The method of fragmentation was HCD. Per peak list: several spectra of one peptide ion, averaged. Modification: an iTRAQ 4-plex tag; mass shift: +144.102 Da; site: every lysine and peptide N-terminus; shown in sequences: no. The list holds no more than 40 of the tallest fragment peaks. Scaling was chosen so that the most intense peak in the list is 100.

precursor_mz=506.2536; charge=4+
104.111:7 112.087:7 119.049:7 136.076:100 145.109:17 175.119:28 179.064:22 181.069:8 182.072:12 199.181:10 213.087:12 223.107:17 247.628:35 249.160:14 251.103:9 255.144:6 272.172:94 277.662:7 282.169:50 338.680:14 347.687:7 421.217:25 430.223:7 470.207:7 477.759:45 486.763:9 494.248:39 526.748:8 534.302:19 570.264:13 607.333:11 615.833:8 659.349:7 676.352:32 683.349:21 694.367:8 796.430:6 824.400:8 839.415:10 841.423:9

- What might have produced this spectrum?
  HPDISYILGTEGRS(ph)PR
Confidence in the match: 98%

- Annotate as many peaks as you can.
  175.119: y1; 272.172: y2; 470.207: y8++; 526.748: y9++; 282.169: b1; 494.248: b3; 247.628: b3++; 607.333: b4; 694.367: b5; 347.687: b5++; 255.144: y2-NH3; 277.662: y5-H3PO4++; 841.423: y8-H3PO4; 421.217: y8-H3PO4++; 477.759: y9-H3PO4++; 534.302: y10-H3PO4++; 615.833: y11-H3PO4++; 659.349: y12-H3PO4++; 676.352: b5-H2O; 338.680: b5-H2O++; 839.415: b6-H2O; 213.087: int(PD); 223.107: int(SY-CO); 251.103: int(SY); 112.087: immonium R-NH3; 136.076: immonium Y; 145.109: cleaved tag

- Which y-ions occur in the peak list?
  y1, y2, y8 and y9.

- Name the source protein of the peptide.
  Nuclear pore complex protein Nup107 (Nup107, Q8BH74), residues 74 to 89.

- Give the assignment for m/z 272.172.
  Peak m/z 272.172 -> y2: the last 2 residues (PR), charge 1+.